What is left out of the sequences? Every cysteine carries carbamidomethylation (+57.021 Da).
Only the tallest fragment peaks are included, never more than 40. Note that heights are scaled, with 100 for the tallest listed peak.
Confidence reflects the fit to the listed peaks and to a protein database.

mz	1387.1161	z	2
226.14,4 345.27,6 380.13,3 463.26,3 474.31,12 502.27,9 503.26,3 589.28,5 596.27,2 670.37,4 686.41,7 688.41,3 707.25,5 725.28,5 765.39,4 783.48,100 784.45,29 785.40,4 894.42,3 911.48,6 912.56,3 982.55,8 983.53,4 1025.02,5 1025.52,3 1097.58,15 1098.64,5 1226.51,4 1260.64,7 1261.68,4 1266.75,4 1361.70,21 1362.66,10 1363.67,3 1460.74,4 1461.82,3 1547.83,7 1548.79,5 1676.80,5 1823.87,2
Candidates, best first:
#1 DYTTDEPQFESVTYDAQPPDEGLR (99%)
PTMs: none; Mass error: +5.0 ppm; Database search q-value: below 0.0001; Protein match: Sulfurtransferase (Nmar_0441, A9A5D8); Residues: 125-148; Measured neutral mass: 2772.218 Da; Order not fixed by the main ion series: D1-T3, T4-D5, P7-Q8, F9-E10, Y14-D15, G22-R24
Fragment ions: {"y3": 345.27, "b3": 380.13, "b4-18": 463.26, "y4": 474.31, "y5": 589.28, "b5": 596.27, "y6": 686.41, "b6-18": 707.25, "b6": 725.28, "y7": 783.48, "y7 isotope": 784.45, "y8-17": 894.42, "y8": 911.48, "y9": 982.55, "y9 isotope": 983.53, "y18(2+)": 1025.02, "y10 or b9": 1097.58, "b10": 1226.51, "y11": 1260.64, "y11 isotope": 1261.68, "y12": 1361.70, "y12 isotope": 1362.66, "y13": 1460.74, "y13 isotope": 1461.82, "y14": 1547.83, "y14 isotope": 1548.79, "y16": 1823.87}

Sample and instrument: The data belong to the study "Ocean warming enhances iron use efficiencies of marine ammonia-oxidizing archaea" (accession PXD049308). Derived from Nitrosopumilus maritimus SCM1. Recorded for this sample: strain: SCM1; material: whole cells; medium: trace metal clean medium with 1 mM ammonia. The sample was digested using trypsin. Analysis was carried out on Orbitrap Fusion. Fragment tolerance: 0.5 m/z.